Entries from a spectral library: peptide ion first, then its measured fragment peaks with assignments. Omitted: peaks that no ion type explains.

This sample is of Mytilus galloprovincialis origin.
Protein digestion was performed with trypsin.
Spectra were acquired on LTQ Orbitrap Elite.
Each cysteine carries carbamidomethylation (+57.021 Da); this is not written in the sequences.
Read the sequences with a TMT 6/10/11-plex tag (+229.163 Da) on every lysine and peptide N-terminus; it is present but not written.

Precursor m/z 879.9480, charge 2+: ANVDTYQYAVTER
136.076 70 imm. Y
175.119 62 y1+
230.171 100 tag ion
231.098 19 internal-TE
235.108 10 internal-YA
273.213 31 a1+
292.129 23 internal-YQ
301.207 33 b1+
304.162 10 y2+
363.166 9 internal-QYA
387.256 13 a2+
388.182 11 y3-NH3+
405.209 10 y3+
415.250 39 b2+
486.323 21 a3+
575.316 10 y5+
629.345 71 b4+
730.394 55 b5+
865.456 27 a6+
893.461 29 b6+
1021.514 29 b7+
1029.491 16 y8+
1130.545 53 y9+
1245.560 20 y10+
Match probability: 99%

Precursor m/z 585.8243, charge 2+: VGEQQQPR
101.070 17 imm. Q
158.092 10 y1-NH3+
175.119 23 y1+
230.170 100 tag ion
255.145 37 y2-NH3+
272.172 39 y2+
301.244 23 a1+
329.239 18 b1+
386.260 20 b2+
487.308 11 a3+
515.302 59 b3+
528.290 10 y4+
643.362 43 b4+
656.347 12 y5+
771.422 26 b5+
842.411 41 y7+
899.475 20 b6+
1170.645 48 prec+
Match probability: 99%

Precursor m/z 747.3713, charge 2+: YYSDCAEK
136.076 9 imm. Y
230.170 100 tag ion
365.238 19 a1+
376.276 15 y1+
393.234 27 b1+
505.318 9 y2+
528.301 4 a2+
556.297 10 b2+
576.355 6 y3+
643.330 4 b3+
736.387 12 y4+
758.355 23 b4+
890.392 7 a5+
918.386 6 b5+
938.446 7 y6+
1101.504 5 y7+
Match probability: 99%